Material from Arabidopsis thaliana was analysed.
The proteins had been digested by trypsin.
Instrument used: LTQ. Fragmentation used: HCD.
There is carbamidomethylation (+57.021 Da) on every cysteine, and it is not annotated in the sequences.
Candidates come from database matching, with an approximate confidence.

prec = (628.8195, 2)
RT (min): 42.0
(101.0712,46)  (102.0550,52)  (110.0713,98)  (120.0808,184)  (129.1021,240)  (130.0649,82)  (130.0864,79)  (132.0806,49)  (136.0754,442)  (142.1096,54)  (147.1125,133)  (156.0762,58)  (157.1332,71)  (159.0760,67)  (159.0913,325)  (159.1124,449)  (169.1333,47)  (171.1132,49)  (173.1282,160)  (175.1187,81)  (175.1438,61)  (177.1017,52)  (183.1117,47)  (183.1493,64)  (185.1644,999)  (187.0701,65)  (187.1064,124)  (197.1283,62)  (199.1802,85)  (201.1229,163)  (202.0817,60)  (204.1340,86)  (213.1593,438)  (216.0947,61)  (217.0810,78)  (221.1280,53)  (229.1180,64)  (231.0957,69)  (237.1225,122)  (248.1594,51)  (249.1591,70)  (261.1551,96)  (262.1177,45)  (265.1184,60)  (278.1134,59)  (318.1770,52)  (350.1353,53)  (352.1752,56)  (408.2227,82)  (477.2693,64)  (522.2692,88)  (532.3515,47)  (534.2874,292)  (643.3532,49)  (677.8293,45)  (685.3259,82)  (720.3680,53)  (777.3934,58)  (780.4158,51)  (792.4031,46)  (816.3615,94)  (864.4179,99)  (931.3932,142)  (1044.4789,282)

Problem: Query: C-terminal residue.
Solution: Lysine (K).

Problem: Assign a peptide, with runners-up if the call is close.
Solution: VILDMYNFNK
Confidence in the match: very high
Runners-up: -

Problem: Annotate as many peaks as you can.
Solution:
mz,ion
120.0808,immonium F
129.1021,y1-H2O
130.0864,y1-NH3
136.0754,immonium Y
147.1125,y1
185.1644,a2
201.1229,int(LD-CO)
213.1593,b2
229.1180,int(LD)
261.1551,y2
262.1177,int(NF)
278.1134,int(YN)
408.2227,y3
522.2692,y4
685.3259,y5
816.3615,y6
931.3932,y7
1044.4789,y8

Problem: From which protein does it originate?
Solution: Berberine bridge enzyme-like 16 (At2g34810, O64745), residues 130 to 139.

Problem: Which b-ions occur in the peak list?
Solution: b2.

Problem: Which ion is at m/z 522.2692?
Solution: The peak at m/z 522.2692 belongs to y4, i.e. the last 4 residues (NFNK), charge 1+.